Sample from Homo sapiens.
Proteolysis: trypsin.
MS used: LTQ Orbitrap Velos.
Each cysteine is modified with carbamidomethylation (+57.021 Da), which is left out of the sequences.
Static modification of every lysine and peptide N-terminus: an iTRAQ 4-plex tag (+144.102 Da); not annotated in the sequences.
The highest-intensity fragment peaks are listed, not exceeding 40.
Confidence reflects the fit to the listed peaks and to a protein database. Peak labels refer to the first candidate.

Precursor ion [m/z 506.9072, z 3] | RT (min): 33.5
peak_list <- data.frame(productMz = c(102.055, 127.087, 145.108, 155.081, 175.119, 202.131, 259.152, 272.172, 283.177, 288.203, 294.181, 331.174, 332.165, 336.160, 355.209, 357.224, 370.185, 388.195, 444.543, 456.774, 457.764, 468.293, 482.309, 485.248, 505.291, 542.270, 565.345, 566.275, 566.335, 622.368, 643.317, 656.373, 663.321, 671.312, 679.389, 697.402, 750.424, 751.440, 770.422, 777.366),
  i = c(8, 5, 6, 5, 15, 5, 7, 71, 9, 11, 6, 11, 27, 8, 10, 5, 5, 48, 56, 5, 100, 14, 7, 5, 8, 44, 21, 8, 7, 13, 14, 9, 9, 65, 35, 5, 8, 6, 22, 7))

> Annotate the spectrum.
175.119: y1, 272.172: y2, 566.275: y4, 663.321: y5, 332.165: y5(2+), 777.366: y7, 202.131: b1, 331.174: b2, 388.195: b3, 485.248: b4, 542.270: b5, 671.312: b6, 355.209: y3-H3PO4, 468.293: y4-H3PO4, 565.345: y5-H3PO4, 283.177: y5-H3PO4(2+), 622.368: y6-H3PO4, 679.389: y7-H3PO4, 750.424: y8-H3PO4, 370.185: b3-H2O, 643.317: a6, 127.087: int. GP-CO, 155.081: int. GP, 102.055: imm(E), 145.108: tag ion, 751.440: y8-H3PO4 isotope

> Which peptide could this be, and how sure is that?
GEGPGEAGGPLT(+79.97)PR
Match confidence: almost certain

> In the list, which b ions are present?
b1, b2, b3, b4, b5 and b6.

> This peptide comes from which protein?
ETS domain-containing transcription factor ERF (ERF, P50548), residues 515 to 528.

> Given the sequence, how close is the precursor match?
Referenced to the computed m/z of 506.9072, the error is 0.0 ppm.